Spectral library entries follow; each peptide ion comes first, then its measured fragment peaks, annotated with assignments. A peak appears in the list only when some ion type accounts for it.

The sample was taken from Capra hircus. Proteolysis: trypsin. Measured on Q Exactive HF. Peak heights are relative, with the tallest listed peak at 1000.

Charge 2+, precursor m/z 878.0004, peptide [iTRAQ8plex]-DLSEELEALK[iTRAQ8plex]
{102.055, 67} "E immonium"
{305.210, 93} "tag ion"
{420.236, 1000} "b1"
{451.314, 401} "y1"
{505.326, 100} "a2"
{533.319, 256} "b2"
{564.398, 86} "y2"
{592.358, 42} "a3"
{602.340, 68} "b3-H2O"
{620.353, 157} "b3"
{635.433, 140} "y3"
{721.401, 77} "a4"
{731.379, 48} "b4-H2O"
{749.397, 243} "b4"
{764.477, 55} "y4"
{991.521, 183} "b6"
{1006.613, 33} "y6"
{1092.561, 59} "a7"
{1102.556, 31} "b7-H2O"
{1120.563, 367} "b7"
{1173.593, 51} "b8-H2O"
{1191.595, 257} "b8"
{1222.669, 32} "y8"
{1304.683, 83} "b9"
{1335.738, 36} "y9"
How sure: very high, 99%

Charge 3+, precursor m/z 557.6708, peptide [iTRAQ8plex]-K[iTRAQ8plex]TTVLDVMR
{104.053, 190} "M immonium"
{112.087, 179} "R-NH3 immonium"
{158.093, 185} "y1-NH3"
{175.119, 950} "y1"
{203.121, 97} "y3^2"
{289.133, 218} "y2-NH3"
{306.161, 121} "y2"
{369.258, 549} "b1^2"
{405.228, 1000} "y3"
{419.783, 114} "b2^2"
{461.297, 192} "b3-H2O^2"
{470.305, 224} "b3^2"
{503.238, 106} "y4-NH3"
{519.840, 128} "b4^2"
{520.256, 182} "y4"
{633.344, 201} "y5"
{633.888, 306} "b6^2"
{732.417, 184} "y6"
{833.465, 185} "y7"
{934.498, 349} "y8"
{935.497, 353} "y8 iso1"
How sure: very high, 99%

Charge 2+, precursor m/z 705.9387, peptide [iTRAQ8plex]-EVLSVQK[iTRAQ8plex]
{101.071, 91} "Q immonium"
{305.210, 171} "tag ion"
{406.256, 120} "a1"
{434.250, 1000} "b1"
{451.315, 350} "y1"
{505.323, 132} "a2"
{533.320, 514} "b2"
{562.346, 72} "y2-NH3"
{579.370, 103} "y2"
{618.410, 64} "a3"
{646.404, 322} "b3"
{678.444, 63} "y3"
{715.427, 310} "b4-H2O"
{733.433, 319} "b4"
{765.465, 135} "y4"
{804.504, 52} "a5"
{814.496, 94} "b5-H2O"
{832.512, 72} "b5"
{878.560, 85} "y5"
{960.568, 86} "b6"
{977.616, 90} "y6"
How sure: very high, 99%